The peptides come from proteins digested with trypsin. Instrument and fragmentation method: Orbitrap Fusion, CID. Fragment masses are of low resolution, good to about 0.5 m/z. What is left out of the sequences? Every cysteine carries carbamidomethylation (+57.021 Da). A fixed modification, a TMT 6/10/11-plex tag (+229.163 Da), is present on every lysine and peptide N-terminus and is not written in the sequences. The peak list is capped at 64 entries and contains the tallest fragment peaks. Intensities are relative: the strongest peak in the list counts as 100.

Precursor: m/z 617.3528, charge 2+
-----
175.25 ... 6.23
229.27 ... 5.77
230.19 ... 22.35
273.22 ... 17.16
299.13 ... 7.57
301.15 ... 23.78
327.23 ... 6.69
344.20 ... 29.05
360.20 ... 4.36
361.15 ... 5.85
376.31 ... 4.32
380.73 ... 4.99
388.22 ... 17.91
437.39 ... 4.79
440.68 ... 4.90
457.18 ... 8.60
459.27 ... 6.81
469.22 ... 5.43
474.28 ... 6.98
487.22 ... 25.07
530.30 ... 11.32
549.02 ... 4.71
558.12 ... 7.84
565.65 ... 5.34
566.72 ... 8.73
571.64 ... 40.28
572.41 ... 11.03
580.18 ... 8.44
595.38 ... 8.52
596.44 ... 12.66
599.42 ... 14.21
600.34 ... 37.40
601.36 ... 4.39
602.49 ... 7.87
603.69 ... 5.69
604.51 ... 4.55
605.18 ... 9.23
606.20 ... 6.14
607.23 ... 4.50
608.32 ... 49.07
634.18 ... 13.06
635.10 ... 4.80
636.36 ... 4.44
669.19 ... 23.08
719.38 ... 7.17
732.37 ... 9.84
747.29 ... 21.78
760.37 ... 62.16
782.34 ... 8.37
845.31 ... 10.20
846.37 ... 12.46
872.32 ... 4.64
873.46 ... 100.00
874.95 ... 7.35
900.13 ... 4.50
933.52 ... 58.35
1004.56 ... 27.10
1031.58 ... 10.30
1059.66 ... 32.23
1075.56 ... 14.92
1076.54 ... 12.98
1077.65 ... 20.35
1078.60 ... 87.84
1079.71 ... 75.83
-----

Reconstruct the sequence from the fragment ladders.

The precursor appears at m/z 617.3528 with charge 2+; its neutral mass is 1232.691 Da.

Reading the y ions from the C-terminus, with water plus a proton (19.018) as the start:
y2 361.15: +342.13 = perhaps R + W (order unknown)
y3 474.28: +113.13 = L/I
y4 634.18: +159.90 = C(+57.02)
y5 747.29: +113.11 = L/I
y6 846.37: +99.08 = V
y7 933.52: +87.15 = S
MH+ - last y ion: 300.18 = A with the terminal +229.16

Beginning at a proton (1.007), read the b ions from the N-terminus:
b1 301.15: +300.14 = A with the terminal +229.16
b2 388.22: +87.07 = S
b3 487.22: +99.00 = V
b4 600.34: +113.12 = L/I
b5 760.37: +160.03 = C(+57.02)
b6 873.46: +113.09 = L/I
b7 1059.66: +186.20 = W
Final b -> MH+ less water: 156.03 = R

The matched peptide reads ASVLCIWR and has a calculated mass of 1232.690 Da. Note that the steps do not separate L from I.

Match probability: 0.99
Ion assignments:
273.22,a1
301.15,b1
344.20,y2-NH3
360.20,a2
361.15,y2
388.22,b2
457.18,y3-NH3
459.27,a3
469.22,b3-H2O
474.28,y3
487.22,b3
600.34,b4
601.36,b4 isotope
608.32,parent-H2O++
634.18,y4
635.10,y4 isotope
732.37,a5
747.29,y5
760.37,b5
846.37,y6
873.46,b6
933.52,y7
1031.58,a7
1059.66,b7